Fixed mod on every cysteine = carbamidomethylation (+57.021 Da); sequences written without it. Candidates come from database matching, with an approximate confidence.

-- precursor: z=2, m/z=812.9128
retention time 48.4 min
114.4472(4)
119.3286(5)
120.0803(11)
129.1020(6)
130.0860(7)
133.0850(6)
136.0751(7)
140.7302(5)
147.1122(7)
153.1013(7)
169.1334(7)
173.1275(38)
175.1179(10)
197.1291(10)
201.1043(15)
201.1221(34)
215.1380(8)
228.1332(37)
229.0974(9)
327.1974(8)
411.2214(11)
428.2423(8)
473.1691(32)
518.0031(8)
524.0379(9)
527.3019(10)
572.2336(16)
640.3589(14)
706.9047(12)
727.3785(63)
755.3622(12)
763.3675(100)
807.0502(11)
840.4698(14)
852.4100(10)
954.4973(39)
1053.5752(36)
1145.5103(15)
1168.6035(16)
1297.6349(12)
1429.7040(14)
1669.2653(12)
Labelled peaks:
175.1179,y1 +R
640.3589,y6
727.3785,y7 +S
840.4698,y8 +L
954.4973,y9 +N
1053.5752,y10 +V
527.3019,y10++
1168.6035,y11 +D
1297.6349,y12 +E
763.3675,y14++ +PM
197.1291,b2 +VP
572.2336,b5 +MED
169.1334,a2
173.1275,internal LS-CO
201.1043,internal PM-CO
201.1221,internal LS
228.1332,internal NL
229.0974,internal PM
473.1691,internal PMED
Leading candidate: VPMEDVNLSSGHIAR, 90%
Modifications: none; Elemental formula: C68H113N21O23S; Calculated mass: 1623.8039 Da; Backbone bonds with an ion: 10 of 14; Source protein: MORC family CW-type zinc finger protein 1 (MORC1, Q86VD1); Protein positions: 779-793; Neutral mass: 1623.811 Da

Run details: The specimen is from Homo sapiens. MS2 fragmentation method: HCD.